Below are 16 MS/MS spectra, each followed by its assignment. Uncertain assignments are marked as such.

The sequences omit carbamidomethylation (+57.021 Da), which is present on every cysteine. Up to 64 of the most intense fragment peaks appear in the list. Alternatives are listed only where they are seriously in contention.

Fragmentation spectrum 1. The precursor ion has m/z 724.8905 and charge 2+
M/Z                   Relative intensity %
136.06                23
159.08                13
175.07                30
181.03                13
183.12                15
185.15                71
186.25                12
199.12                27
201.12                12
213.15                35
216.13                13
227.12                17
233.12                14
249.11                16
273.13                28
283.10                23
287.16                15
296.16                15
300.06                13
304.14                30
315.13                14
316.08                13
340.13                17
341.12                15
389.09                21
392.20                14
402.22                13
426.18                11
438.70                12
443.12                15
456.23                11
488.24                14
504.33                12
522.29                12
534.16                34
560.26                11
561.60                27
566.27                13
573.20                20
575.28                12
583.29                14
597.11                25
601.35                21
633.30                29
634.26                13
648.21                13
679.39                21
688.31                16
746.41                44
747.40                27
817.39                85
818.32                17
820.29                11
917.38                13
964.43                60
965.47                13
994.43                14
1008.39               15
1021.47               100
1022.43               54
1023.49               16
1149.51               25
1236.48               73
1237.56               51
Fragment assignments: y1 175.07; a2 185.15; b2 213.15; b3 300.06; y2 304.14; y4 534.16; y10++ 575.28; y5 633.30; y5 M+1 634.26; y6 746.41; y6 M+1 747.40; y7 817.39; y7 M+1 818.32; y8 964.43; y8 M+1 965.47; y9 1021.47; y9 M+1 1022.43; y10 1149.51; y11 1236.48; y11 M+1 1237.56
Leading candidate: VISQGFALVTEER (almost certain, 99%)
Precursor mass error: -0.4 ppm
Intensity explained: 54%
Backbone bonds with an ion: 10 of 12
Species: Trichodesmium erythraeum
Neutral mass: 1447.766 Da

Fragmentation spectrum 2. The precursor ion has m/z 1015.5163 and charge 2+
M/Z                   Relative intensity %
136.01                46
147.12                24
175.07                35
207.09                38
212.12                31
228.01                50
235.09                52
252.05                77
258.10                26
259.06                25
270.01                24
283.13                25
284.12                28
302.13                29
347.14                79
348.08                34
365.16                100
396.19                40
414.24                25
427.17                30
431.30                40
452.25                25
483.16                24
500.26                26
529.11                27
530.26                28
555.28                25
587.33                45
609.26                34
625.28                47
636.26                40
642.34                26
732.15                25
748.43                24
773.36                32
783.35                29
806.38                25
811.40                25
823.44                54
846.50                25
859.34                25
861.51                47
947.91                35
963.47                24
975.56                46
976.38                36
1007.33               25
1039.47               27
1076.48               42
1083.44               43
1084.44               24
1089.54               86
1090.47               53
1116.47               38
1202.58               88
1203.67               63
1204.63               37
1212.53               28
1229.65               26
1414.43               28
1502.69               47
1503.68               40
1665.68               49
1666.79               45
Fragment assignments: immonium Y 136.01; y1 175.07; b2-NH3 235.09; b2 252.05; b3-H2O 347.14; b3 365.16; a4 500.26; y4 530.26; b5-NH3 625.28; b5 642.34; b6-NH3 811.40; y7 861.51; y8 975.56; y8 M+1 976.38; y9 1089.54; y9 M+1 1090.47; y10 1202.58; y10 M+1 1203.67; y12 1502.69; y12 M+1 1503.68; y13 1665.68; y13 M+1 1666.79
Leading candidate: HNIYNWLNNPSFELIR (almost certain, 99%)
Precursor mass error: +0.5 ppm
Intensity explained: 47%
Backbone bonds with an ion: 10 of 15
Species: Trichodesmium erythraeum
Neutral mass: 2029.018 Da

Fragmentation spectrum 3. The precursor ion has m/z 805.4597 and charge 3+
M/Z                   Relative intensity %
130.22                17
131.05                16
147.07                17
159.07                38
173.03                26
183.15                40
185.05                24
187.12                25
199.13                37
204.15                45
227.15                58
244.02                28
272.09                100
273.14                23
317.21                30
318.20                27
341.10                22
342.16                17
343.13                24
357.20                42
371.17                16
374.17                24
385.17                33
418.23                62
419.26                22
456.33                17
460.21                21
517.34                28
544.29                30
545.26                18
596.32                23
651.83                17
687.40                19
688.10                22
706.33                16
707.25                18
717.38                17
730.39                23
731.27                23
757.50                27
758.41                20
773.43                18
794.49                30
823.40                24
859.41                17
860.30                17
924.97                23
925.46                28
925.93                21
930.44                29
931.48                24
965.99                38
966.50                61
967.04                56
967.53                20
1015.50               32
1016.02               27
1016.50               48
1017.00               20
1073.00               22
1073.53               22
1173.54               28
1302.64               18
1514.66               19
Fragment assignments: y1 147.07; b2 159.07; y2-NH3 187.12; y2 204.15; b3 272.09; y3 317.21; a4 357.20; b4 385.17; y4 418.23; y4 M+1 419.26; a5 456.33; y5 517.34; y14++ 773.43; y17++ 930.44; y18++ 966.50; y19++ 1016.02
Leading candidate: SALLVATDVYRPAAIDQLVTLGK (almost certain, 99%)
Precursor mass error: -0.3 ppm
Intensity explained: 33%
Backbone bonds with an ion: 11 of 22
Species: Trichodesmium erythraeum
Neutral mass: 2413.357 Da

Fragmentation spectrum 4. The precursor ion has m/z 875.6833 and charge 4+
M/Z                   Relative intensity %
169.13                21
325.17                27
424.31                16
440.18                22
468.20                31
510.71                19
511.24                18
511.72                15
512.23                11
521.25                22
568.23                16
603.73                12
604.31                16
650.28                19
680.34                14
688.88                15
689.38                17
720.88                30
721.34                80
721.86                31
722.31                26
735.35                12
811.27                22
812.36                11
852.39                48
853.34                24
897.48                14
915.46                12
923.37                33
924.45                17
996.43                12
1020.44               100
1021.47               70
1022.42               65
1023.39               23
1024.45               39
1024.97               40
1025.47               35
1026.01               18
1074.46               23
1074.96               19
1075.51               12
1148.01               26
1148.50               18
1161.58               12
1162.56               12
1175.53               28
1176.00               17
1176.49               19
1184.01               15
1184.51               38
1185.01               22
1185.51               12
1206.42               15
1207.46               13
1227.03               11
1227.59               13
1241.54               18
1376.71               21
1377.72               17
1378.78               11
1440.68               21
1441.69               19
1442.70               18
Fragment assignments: a4 440.18; b4 468.20; y9++ 510.71; y4 521.25; b10++ 568.23; b11++ 603.73; y5 650.28; b6 680.34; y6 721.34; b7 811.27; b7 M+1 812.36; y7 852.39; y7 M+1 853.34; y25+++ 897.48; y8 923.37; y8 M+1 924.45; y9 1020.44; y9 M+1 1021.47; y19++ 1024.97; y31+++ 1148.50; b22-NH3++ or b22-H2O++ 1175.53; b22++ 1184.51; b11 1206.42; b11 M+1 1207.46
Leading candidate: GCLHPDMPNLAFVGFVRPTIGSIPAMAEMQSR (almost certain, 99%)
Precursor mass error: +0.2 ppm
Intensity explained: 48%
Backbone bonds with an ion: 14 of 31
Species: Trichodesmium erythraeum
Neutral mass: 3498.704 Da

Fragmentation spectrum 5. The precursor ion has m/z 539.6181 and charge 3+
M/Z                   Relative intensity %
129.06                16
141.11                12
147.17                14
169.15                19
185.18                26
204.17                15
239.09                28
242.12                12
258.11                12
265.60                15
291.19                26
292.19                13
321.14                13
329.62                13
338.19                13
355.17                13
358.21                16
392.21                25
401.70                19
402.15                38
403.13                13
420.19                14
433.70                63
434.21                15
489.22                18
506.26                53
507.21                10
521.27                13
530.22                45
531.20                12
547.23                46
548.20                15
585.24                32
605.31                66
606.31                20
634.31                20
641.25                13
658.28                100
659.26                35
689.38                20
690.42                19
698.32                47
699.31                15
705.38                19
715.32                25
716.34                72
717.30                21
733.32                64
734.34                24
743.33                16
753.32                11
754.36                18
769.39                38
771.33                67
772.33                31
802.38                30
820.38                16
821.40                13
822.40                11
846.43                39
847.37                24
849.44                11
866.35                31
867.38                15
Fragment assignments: y1-H2O 129.06; y1 147.17; y2 204.17; b2 239.09; b4++ 265.60; y3 291.19; b5++ 329.62; y4 392.21; b3 402.15; b3 M+1 403.13; b7-H2O++ 433.70; y5-NH3 489.22; y5 506.26; y5 M+1 507.21; b4 530.22; b4 M+1 531.20; b9-H2O++ 547.23; y6 605.31; y6 M+1 606.31; b5-NH3 641.25; b5 658.28; b5 M+1 659.26; b12-H2O++ 698.32; y7 733.32; y7 M+1 734.34; a6 743.33; b6-H2O 753.32; b6-NH3 754.36; b6 771.33; b6 M+1 772.33; y8 846.43; y8 M+1 847.37
Leading candidate: THYQQLLQVNTSGK (almost certain, 99%)
Precursor mass error: +0.4 ppm
Intensity explained: 62%
Backbone bonds with an ion: 12 of 13
Species: Trichodesmium erythraeum
Neutral mass: 1615.832 Da

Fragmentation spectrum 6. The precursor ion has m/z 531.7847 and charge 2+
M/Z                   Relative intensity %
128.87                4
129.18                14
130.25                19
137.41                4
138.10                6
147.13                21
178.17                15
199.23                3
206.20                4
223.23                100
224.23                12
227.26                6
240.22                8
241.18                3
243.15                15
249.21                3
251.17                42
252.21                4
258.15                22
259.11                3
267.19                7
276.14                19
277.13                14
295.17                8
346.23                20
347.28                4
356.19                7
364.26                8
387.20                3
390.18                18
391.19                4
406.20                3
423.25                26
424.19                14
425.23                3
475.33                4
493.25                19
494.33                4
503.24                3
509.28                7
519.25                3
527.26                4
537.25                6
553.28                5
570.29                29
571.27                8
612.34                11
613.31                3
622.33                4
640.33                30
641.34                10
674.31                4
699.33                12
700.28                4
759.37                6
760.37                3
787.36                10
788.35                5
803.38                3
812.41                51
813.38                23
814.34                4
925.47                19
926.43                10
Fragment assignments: y1-H2O 129.18; y1 147.13; a2 223.23; b2 251.17; y2-H2O 258.15; y2 276.14; b3-H2O 346.23; b3 364.26; y3-NH3 406.20; y3 423.25; b4-H2O 475.33; b4 493.25; b4 M+1 494.33; y4-NH3 553.28; y4 570.29; y4 M+1 571.27; a5 612.34; b5-H2O 622.33; b5 640.33; b5 M+1 641.34; y5 699.33; y5 M+1 700.28; a6 759.37; b6 787.36; b6 M+1 788.35; y6 812.41; y6 M+1 813.38; y7 925.47; y7 M+1 926.43
Leading candidate: HILEFFEK (almost certain, 99%)
Precursor mass error: +0.2 ppm
Intensity explained: 70%
Backbone bonds with an ion: 7 of 7
Species: Trichodesmium erythraeum
Neutral mass: 1061.555 Da

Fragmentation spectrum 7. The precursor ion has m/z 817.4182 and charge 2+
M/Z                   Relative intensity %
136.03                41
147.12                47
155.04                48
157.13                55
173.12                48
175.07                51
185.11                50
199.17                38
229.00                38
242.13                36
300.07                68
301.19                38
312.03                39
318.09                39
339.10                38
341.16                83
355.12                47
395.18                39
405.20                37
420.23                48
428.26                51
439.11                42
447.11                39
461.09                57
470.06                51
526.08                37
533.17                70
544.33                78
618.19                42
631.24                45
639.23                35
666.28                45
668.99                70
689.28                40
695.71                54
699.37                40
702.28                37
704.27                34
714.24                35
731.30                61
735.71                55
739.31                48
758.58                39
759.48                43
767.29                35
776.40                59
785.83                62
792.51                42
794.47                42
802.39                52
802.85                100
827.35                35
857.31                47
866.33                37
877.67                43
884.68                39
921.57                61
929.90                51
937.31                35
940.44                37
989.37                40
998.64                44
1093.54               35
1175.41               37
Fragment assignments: y1 147.12; a2 157.13; b2 185.11; y2-H2O 242.13; b3 300.07; y3 420.23; b5 428.26; y4 533.17; y7 866.33; y9 1093.54
Leading candidate: ALDAGLNLAM[Oxidation]DICIK (highly likely, 90%)
Precursor mass error: +0.2 ppm
Intensity explained: 16%
Backbone bonds with an ion: 8 of 14
Species: Trichodesmium erythraeum
Neutral mass: 1632.822 Da

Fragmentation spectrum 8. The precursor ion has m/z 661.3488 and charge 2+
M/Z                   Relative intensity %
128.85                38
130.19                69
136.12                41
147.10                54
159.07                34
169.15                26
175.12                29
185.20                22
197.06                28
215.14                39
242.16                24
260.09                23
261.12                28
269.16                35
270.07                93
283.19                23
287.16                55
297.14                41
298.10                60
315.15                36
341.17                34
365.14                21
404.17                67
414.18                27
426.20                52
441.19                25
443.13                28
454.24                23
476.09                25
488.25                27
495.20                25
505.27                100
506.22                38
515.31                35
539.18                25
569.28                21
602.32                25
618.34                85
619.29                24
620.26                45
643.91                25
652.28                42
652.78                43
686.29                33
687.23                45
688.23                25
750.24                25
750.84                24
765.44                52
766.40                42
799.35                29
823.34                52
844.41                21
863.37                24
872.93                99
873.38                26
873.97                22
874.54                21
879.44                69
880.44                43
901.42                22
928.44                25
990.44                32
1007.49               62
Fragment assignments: y1 147.10; immonium W 159.07; y2-H2O 242.16; y2 260.09; a2 287.16; b2-H2O 297.14; b2-NH3 298.10; b2 315.15; y4 404.17; b3 443.13; y5-NH3 488.25; y5 505.27; y5 M+1 506.22; b4-H2O 539.18; y6 618.34; y6 M+1 619.29; prec-H2O++ 652.28; b5-H2O 686.29; y7 765.44; b6-H2O 799.35; y8 879.44; y8 M+1 880.44; b7-NH3 901.42; y9 1007.49
Leading candidate: QWQNFLTGSIK (almost certain, 99%)
Precursor mass error: +0.3 ppm
Intensity explained: 44%
Backbone bonds with an ion: 8 of 10
Species: Trichodesmium erythraeum
Neutral mass: 1320.683 Da

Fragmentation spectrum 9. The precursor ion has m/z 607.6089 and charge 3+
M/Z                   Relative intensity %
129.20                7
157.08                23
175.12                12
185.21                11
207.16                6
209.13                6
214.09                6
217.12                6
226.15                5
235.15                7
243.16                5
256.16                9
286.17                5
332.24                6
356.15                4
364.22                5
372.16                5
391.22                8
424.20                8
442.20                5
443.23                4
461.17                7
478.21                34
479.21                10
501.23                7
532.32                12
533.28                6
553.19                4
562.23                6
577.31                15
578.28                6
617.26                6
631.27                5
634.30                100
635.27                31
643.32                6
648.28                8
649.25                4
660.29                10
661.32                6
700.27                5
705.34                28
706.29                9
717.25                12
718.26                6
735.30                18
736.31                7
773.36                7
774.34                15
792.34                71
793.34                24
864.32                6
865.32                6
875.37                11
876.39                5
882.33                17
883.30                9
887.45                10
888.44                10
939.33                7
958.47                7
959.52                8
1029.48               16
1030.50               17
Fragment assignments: y1-H2O 157.08; y1 175.12; b2-NH3 226.15; b2 243.16; y2-H2O 286.17; b3 372.16; y3 391.22; y4 478.21; y4 M+1 479.21; b4 501.23; y5 577.31; y6-NH3 617.26; b5-NH3 631.27; y6 634.30; y6 M+1 635.27; b5 648.28; b5 M+1 649.25; y7 705.34; y7 M+1 706.29; b6-H2O or y13-NH3++ 717.25; b6 735.30; b6 M+1 736.31; y8-H2O 774.34; y8 792.34; y8 M+1 793.34; b7-H2O 864.32; b7 882.33; b7 M+1 883.30; y9 939.33; b8 1029.48
Leading candidate: NKEEFSFM[Oxidation]SAGVSSER (almost certain, 99%)
Precursor mass error: +0.1 ppm
Intensity explained: 68%
Backbone bonds with an ion: 13 of 15
Species: Trichodesmium erythraeum
Neutral mass: 1819.805 Da

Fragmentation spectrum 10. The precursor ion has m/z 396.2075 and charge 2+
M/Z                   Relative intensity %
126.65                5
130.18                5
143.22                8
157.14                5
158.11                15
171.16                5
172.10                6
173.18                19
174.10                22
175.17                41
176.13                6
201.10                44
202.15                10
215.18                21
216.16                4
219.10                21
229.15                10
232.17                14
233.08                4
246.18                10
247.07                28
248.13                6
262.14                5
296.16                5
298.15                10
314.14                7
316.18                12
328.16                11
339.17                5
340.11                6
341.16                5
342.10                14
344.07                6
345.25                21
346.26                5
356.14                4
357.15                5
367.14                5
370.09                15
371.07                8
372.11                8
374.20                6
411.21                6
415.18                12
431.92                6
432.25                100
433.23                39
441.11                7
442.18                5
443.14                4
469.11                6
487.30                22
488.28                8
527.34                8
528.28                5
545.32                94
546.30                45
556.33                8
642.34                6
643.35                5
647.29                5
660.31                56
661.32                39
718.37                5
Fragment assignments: y1-H2O 157.14; y1-NH3 158.11; y1 175.17; y2-NH3 215.18; a2 219.10; b2-H2O 229.15; y2 232.17; b2 247.07; y3-NH3 328.16; b3-H2O 342.10; y3 345.25; y4-NH3 415.18; y4 432.25; y4 M+1 433.23; y5-H2O 527.34; y5 545.32; y5 M+1 546.30; y6-H2O 642.34; y6 660.31
Leading candidate: MDISIGR (almost certain, 99%)
Precursor mass error: -0.3 ppm
Intensity explained: 58%
Backbone bonds with an ion: 6 of 6
Species: Trichodesmium erythraeum
Neutral mass: 790.400 Da

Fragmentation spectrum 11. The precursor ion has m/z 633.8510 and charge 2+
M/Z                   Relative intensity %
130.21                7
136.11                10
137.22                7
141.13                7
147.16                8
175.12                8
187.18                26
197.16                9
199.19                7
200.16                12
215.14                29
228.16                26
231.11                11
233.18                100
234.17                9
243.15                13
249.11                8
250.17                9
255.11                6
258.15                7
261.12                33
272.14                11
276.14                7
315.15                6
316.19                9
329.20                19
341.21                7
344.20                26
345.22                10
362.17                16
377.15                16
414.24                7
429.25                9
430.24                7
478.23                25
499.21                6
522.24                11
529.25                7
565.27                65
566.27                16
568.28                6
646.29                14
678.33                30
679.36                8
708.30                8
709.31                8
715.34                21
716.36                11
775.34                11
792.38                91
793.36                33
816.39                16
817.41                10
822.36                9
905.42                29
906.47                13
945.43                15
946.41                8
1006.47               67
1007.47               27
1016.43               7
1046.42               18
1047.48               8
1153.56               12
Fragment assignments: y1 147.16; a2 233.18; b2-H2O 243.15; y2-H2O 258.15; b2 261.12; y2 276.14; b3-H2O 344.20; b3 362.17; y3 377.15; y4 478.23; y5 565.27; y5 M+1 566.27; y10-H2O++ 568.28; y6 678.33; y6 M+1 679.36; y7-NH3 775.34; y7 792.38; y7 M+1 793.36; y8 905.42; y8 M+1 906.47; y9 1006.47; y9 M+1 1007.47; y10 1153.56
Leading candidate: LFTINISTTEK (almost certain, 99%)
Precursor mass error: +0.6 ppm
Intensity explained: 59%
Backbone bonds with an ion: 10 of 10
Species: Trichodesmium erythraeum
Neutral mass: 1265.687 Da

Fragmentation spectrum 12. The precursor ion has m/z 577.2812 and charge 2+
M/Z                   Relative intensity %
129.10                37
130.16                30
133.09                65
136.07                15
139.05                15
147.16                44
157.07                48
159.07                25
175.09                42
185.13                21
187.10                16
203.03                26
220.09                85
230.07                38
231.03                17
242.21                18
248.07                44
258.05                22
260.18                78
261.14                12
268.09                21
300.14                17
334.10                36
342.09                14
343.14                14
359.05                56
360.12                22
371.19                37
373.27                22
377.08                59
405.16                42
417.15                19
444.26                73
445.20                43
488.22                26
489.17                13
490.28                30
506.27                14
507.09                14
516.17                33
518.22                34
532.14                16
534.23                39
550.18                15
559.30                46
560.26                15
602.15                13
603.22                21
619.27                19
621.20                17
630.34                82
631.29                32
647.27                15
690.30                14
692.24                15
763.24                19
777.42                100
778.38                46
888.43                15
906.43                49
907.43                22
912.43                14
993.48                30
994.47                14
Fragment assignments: y1-H2O 129.10; a1 133.09; y1 147.16; a2 220.09; b2-H2O 230.07; y2-H2O 242.21; b2 248.07; y2 260.18; b3-H2O 359.05; y3 373.27; b3 377.08; y4 444.26; y5 559.30; y5 M+1 560.26; y6 630.34; y6 M+1 631.29; b6-H2O 692.24; b7-H2O 763.24; y7 777.42; y7 M+1 778.38; y8-H2O 888.43; y8 906.43; y8 M+1 907.43; y9 993.48; y9 M+1 994.47
Leading candidate: CSEFADAIIK (almost certain, 99%)
Precursor mass error: -0.6 ppm
Intensity explained: 55%
Backbone bonds with an ion: 9 of 9
Species: Trichodesmium erythraeum
Neutral mass: 1152.548 Da

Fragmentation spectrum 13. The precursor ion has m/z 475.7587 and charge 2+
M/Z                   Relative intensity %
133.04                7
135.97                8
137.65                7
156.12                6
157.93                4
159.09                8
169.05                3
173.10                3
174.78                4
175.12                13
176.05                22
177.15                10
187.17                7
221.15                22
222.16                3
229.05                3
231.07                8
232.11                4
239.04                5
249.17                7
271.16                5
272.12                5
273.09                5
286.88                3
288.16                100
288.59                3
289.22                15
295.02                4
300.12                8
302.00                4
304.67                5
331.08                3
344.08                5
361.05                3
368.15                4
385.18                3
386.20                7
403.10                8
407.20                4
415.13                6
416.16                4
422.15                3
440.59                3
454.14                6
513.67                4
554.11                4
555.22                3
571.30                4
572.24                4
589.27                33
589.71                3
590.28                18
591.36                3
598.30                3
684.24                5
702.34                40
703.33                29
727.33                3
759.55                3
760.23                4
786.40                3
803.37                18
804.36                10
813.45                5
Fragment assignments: immonium W 159.09; y1 175.12; a2 221.15; b2-H2O 231.07; b2 249.17; y2-NH3 271.16; y2 288.16; b3-H2O 344.08; y3-H2O 385.18; y3-NH3 386.20; y3 403.10; y4-H2O 571.30; y4-NH3 572.24; y4 589.27; y5 702.34; y6-NH3 786.40; y6 803.37; y6 M+1 804.36
Leading candidate: FTIWDLR (almost certain, 99%)
Precursor mass error: +0.7 ppm
Intensity explained: 52%
Backbone bonds with an ion: 6 of 6
Species: Trichodesmium erythraeum
Neutral mass: 949.503 Da

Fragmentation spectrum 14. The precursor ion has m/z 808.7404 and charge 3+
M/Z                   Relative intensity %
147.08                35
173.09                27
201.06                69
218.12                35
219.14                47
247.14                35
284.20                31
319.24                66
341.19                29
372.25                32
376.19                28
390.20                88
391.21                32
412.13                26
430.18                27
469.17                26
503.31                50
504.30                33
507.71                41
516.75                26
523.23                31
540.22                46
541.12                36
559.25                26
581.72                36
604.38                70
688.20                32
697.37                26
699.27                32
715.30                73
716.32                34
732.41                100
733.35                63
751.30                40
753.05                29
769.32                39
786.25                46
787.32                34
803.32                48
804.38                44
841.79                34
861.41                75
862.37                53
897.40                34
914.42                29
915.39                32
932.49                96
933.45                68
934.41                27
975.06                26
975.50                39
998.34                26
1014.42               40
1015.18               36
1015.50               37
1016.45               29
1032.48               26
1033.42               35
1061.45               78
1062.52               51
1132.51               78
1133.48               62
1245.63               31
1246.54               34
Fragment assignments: y1 147.08; y2 218.12; a2 219.14; b2 247.14; y3 319.24; y4 390.20; y4 M+1 391.21; y5 503.31; b9++ 516.75; y6 604.38; y13++ 697.37; y7 732.41; b7 803.32; y8 861.41; y8 M+1 862.37; b8-NH3 or y9-H2O 914.42; y9 932.49; y9 M+1 933.45; b9-H2O 1014.42; b9 1032.48; y10 1061.45; y10 M+1 1062.52; y11 1132.51; y11 M+1 1133.48; y12 1245.63
Leading candidate: VFQENNAQTFLAEAEQTIATAK (almost certain, 99%)
Precursor mass error: +1.0 ppm
Intensity explained: 49%
Backbone bonds with an ion: 15 of 21
Species: Trichodesmium erythraeum
Neutral mass: 2423.199 Da

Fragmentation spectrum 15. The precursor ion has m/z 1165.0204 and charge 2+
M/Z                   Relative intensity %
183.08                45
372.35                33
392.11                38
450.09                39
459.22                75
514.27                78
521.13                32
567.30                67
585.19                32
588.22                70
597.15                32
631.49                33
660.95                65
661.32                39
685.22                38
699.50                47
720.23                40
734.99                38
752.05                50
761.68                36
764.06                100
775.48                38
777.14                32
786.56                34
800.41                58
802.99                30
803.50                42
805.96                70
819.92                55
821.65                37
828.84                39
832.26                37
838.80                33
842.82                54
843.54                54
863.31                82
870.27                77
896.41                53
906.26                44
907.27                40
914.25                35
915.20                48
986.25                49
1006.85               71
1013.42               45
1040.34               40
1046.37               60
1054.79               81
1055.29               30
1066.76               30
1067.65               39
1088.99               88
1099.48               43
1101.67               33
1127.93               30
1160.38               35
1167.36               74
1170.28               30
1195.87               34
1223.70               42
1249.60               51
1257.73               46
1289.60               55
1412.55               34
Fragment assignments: y4 459.22; b6 661.32; y12++ 734.99
Leading candidate: IYPISSEAM[Oxidation]TQDENQM[Oxidation]PTNK (about even, 60%)
Neutral mass: 2328.026 Da

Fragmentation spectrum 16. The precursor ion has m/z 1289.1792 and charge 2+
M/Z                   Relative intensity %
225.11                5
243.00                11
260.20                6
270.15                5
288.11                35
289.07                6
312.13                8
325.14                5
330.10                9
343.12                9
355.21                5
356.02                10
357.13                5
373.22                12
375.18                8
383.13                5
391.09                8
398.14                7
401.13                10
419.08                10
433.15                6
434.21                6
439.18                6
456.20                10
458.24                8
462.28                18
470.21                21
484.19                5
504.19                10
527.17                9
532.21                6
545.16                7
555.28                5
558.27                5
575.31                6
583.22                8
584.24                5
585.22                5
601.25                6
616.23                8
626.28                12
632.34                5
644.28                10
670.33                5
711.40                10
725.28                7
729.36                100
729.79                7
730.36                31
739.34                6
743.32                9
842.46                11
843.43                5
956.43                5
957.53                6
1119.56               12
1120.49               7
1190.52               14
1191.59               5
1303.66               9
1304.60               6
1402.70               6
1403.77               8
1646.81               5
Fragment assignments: y2 260.20; b3-H2O 270.15; b3 288.11; y3 375.18; a4 391.09; b4-H2O 401.13; b4 419.08; y4 462.28; a5 504.19; b5 532.21; y5-NH3 558.27; y5 575.31; a6 601.25; y6 632.34; y7-H2O 711.40; y7 729.36; b7-NH3 743.32; y8 842.46; y9 956.43; y10 1119.56; y10 M+1 1120.49; y11 1190.52; y11 M+1 1191.59; y12 1303.66; y12 M+1 1304.60; y13 1402.70
Leading candidate: GVMMLPMTAGSVVLAYNLPGISDLK (almost certain, 99%)
Precursor mass error: +0.9 ppm
Intensity explained: 52%
Backbone bonds with an ion: 15 of 24
Species: Trichodesmium erythraeum
Neutral mass: 2576.344 Da

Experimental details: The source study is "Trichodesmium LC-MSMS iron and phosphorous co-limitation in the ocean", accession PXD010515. Taxonomy: Trichodesmium erythraeum IMS101. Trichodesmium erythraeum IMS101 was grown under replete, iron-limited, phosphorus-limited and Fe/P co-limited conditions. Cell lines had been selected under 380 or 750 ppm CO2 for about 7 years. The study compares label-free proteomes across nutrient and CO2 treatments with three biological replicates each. Proteins extracted, embedded in polyacrylamide tube gel, reduced, alkylated, trypsin digested, peptides extracted; label-free LC-MS/MS on Orbitrap Fusion. Sample conditions: strain: IMS101. The peptides result from digestion with trypsin. Spectra were acquired on Orbitrap Fusion. Expect fragment mass errors of up to 0.5 m/z.